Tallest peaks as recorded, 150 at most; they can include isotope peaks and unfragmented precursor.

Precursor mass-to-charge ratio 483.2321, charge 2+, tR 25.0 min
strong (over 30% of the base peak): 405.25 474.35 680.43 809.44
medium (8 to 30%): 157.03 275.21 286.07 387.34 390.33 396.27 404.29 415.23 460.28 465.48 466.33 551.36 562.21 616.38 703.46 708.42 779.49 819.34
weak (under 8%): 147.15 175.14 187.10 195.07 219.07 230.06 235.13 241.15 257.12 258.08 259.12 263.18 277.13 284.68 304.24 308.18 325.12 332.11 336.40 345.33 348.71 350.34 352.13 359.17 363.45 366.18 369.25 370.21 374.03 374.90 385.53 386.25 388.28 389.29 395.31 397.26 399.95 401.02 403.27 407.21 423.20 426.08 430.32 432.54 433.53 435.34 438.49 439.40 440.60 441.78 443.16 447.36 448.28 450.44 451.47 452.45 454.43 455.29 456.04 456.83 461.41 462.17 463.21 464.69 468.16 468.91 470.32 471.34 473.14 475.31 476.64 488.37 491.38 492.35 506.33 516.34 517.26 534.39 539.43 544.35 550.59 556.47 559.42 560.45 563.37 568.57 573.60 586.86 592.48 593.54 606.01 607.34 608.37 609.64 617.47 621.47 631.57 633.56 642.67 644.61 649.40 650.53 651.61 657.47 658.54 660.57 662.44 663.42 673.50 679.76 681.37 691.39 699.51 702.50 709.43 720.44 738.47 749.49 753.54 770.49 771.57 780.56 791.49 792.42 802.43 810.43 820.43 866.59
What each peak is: 275.21 [y_2 +QK] | 404.29 [y_3 +E] | 551.36 [y_4 +F] | 680.43 [y_5 +E] | 809.44 [y_6 +E] | 405.25 [y_6^2+] | 157.03 [b_2 +GV] | 286.07 [b_3 +E] | 415.23 [b_4 +E] | 562.21 [b_5 +F] | 691.39 [b_6 +E] | 819.34 [b_7 +Q] | 386.25 [y_3-18] | 396.27 [y_6-18^2+] | 544.35 [b_5-18] | 474.35 [parent-18^2+] | 563.37 [b_5 isotope] | 681.37 [y_5 isotope] | 810.43 [y_6 isotope] | 820.43 [b_7 isotope]
Peptide: GVEEFEQK - secure
Mods: none; Theoretical neutral mass: 964.4502 Da; Measured neutral mass: 964.450 Da; Residues whose order the peaks leave open: G1-V2

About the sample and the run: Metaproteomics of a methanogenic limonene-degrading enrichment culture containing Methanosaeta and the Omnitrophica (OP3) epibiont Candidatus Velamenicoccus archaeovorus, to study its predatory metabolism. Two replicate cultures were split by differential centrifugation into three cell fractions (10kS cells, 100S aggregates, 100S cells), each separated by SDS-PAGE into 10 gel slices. Sample conditions: run type: fraction series; organism: Methanosaeta and Candidatus Velamenicoccus archaeovorus (enrichment culture); material: cells; medium: methanogenic medium with limonene as carbon source; fraction: gel slice 10. Digestion of the proteins employed trypsin. The spectra come from LTQ Orbitrap Velos, and fragmentation was by CID. The fragment scans are low resolution (about ±0.5 m/z).